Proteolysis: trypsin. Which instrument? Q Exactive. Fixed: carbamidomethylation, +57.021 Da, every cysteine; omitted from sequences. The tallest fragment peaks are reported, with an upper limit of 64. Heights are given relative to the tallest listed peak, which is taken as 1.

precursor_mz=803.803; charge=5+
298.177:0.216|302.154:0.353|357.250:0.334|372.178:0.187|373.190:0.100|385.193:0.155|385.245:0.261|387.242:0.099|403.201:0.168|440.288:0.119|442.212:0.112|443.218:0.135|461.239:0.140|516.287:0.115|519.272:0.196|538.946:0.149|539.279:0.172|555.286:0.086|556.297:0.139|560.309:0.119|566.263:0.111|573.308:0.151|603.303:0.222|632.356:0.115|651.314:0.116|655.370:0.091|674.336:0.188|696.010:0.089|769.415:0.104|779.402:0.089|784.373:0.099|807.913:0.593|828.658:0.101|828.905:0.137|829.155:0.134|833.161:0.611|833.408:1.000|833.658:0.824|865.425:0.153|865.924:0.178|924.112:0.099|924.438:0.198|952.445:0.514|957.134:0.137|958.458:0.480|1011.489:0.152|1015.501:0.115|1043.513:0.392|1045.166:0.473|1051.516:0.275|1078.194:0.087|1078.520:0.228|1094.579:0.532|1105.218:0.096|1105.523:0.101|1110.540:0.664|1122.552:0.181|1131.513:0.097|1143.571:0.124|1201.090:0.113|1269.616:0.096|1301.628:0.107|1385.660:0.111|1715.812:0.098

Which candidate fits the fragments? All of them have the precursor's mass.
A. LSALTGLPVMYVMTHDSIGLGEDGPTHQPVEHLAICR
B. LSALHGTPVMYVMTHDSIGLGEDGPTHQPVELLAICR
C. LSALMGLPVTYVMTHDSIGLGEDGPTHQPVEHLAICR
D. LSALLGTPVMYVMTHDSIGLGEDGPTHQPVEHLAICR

Option: C; peptide: LSALMGLPVTYVMTHDSIGLGEDGPTHQPVEHLAICR.

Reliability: 99%
Peaks accounted for:
internal PVT	298.177
internal LMG	302.154
a4	357.250
internal ALMG	373.190
b4	385.245
internal SALM	403.201
internal PVTY	461.239
b5	516.287
y4	519.272
y14+++	538.946
y9-NH3++	539.279
internal PVTYV	560.309
b6	573.308
y10-NH3++	603.303
y5	632.356
y19+++	696.010
y6	769.415
y13++	779.402
y25+++	924.112
y25+++ isotope	924.438
y26+++	957.134
y17++	958.458
y27+++	1011.489
y19++	1043.513
y28+++	1045.166
y29+++	1078.194
y29+++ isotope	1078.520
y9	1094.579
y30+++	1110.540
b22++	1143.571
b23++	1201.090
y23++	1269.616
y25++	1385.660
Probably co-isolated: LEELAVFMAGWQGR (2+), giving b3 372.178, b5 556.297, b6 655.370, y6 674.336, y8 952.445, y9 1051.516, y10 1122.552